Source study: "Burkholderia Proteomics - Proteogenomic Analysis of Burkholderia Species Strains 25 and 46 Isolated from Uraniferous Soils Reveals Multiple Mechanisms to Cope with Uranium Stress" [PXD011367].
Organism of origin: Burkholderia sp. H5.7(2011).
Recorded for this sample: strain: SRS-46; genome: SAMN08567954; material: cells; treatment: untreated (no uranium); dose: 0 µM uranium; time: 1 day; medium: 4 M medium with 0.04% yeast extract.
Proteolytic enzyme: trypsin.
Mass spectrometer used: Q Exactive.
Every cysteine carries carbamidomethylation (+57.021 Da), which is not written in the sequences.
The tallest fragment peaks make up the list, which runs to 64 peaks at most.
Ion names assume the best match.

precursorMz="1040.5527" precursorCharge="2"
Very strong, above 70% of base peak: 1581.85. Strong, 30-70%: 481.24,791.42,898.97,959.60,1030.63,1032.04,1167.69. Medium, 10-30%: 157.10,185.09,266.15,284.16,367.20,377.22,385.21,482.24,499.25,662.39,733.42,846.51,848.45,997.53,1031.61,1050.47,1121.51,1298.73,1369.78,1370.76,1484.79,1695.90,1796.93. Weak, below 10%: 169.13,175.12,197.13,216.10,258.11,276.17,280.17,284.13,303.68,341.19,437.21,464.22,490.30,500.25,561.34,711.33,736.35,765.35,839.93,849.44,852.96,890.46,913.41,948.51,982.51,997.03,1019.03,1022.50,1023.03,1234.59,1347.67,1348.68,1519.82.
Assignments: 157.10: a2+ | 169.13: internal-PV-CO | 175.12: y1+ | 185.09: b2+ | 197.13: internal-PV | 216.10: internal-TN | 266.15: b3-H2O+ | 276.17: y2+ | 284.16: b3+ | 367.20: b4-H2O+ | 377.22: y3+ | 385.21: b4+ | 481.24: b5-H2O+ | 490.30: y4+ | 499.25: b5+ | 561.34: y5+ | 662.39: y6+ | 711.33: b7+ | 733.42: y7+ | 765.35: b8-NH3+ | 791.42: y15++ | 839.93: y16-NH3++ | 846.51: y8+ | 848.45: y16++ | 890.46: y17-NH3++ | 898.97: y17++ | 913.41: b9+ | 948.51: y18++ | 959.60: y9+ | 997.03: y19++ | 1030.63: y10+ | 1032.04: prec-NH3++ | 1050.47: b10+ | 1121.51: b11+ | 1167.69: y11+ | 1234.59: b12+ | 1298.73: y12+ | 1347.67: b13+ | 1348.68: b13+ isotope | 1369.78: y13+ | 1484.79: y14+ | 1581.85: y15+ | 1695.90: y16+ | 1796.93: y17+
Best hit: SPVTNPDAMHALLATALTTR - 0.99
Elemental formula: C89H150N26O29S; Bonds covered: 19 of 19; Observed mass: 2079.091 Da; Stretches of unproven order: none